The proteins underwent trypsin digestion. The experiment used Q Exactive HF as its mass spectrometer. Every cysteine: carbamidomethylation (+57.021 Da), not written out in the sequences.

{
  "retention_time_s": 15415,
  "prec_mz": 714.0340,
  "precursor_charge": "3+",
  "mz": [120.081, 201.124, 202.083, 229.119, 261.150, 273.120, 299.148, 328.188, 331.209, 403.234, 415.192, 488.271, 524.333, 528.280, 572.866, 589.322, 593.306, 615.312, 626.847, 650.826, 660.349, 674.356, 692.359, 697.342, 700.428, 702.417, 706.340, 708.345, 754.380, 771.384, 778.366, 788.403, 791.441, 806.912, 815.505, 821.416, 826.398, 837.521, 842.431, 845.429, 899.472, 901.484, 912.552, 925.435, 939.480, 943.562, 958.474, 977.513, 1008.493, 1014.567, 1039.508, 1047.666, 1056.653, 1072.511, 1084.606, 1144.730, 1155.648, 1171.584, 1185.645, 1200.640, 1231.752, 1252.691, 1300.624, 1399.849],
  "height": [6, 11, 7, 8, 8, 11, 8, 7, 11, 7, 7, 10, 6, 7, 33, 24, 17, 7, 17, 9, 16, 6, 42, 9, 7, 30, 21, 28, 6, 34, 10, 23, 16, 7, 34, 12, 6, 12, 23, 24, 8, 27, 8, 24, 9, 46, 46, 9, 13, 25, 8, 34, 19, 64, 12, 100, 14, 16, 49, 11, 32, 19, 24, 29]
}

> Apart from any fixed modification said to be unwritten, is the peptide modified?
The answer is no.

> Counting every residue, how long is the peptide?
It contains 20 residues.

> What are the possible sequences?
SNAALAAIQNLDHIDFDVGR [very strong]

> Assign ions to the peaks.
- y3+, 331.209
- y5+, 593.306
- y6+, 708.345
- y7+, 821.416
- y8+, 958.474
- y11+, 1300.624
- y11++, 650.826
- y13++, 771.384
- y14++, 806.912
- y15++, 842.431
- b2+, 202.083
- b3+, 273.120
- b6+, 528.280
- b13++, 660.349
- y12-NH3++, 706.340
- F immonium, 120.081
Probably co-isolated: DIVINANPASPPLSLLVLHR, charge 3, m/z 713.75; its peaks: b2+ 229.119, b3+ 328.188, y4+ 524.333, y9+ 1047.666, y10+ 1144.730, y11+ 1231.752, y13+ 1399.849